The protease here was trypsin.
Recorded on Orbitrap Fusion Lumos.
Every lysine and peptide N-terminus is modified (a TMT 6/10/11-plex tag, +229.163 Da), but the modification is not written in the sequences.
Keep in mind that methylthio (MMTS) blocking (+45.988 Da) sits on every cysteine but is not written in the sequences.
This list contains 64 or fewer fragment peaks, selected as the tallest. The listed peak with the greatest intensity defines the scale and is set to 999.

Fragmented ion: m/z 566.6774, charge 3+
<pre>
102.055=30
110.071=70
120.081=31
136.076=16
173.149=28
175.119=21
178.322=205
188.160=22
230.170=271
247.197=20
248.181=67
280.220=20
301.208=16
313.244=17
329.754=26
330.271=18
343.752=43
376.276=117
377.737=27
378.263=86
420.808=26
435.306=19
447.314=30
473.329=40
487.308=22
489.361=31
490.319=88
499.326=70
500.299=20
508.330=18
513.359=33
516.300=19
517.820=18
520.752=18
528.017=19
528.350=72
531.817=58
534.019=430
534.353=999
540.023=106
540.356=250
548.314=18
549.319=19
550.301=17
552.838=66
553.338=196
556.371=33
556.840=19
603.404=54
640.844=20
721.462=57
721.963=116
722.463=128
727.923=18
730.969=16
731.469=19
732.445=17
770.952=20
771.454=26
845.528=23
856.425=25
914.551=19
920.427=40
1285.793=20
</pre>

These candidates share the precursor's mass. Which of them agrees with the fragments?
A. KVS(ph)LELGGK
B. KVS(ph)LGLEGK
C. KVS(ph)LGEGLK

A
Ion types: b and y; matched: 7 for A, 4 for B and 5 for C.

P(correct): 0.99
Fragment matches: 102.06: imm(E); 230.17: intact tag; 343.75: b2^2; 376.28: y1; 378.26: b3-H3PO4^2; 490.32: y3; 499.33: b5-H3PO4^2; 534.02: parent-H3PO4^3; 548.31: b5^2; 603.40: y4; 732.45: y5; 845.53: y6; 914.55: y7-H3PO4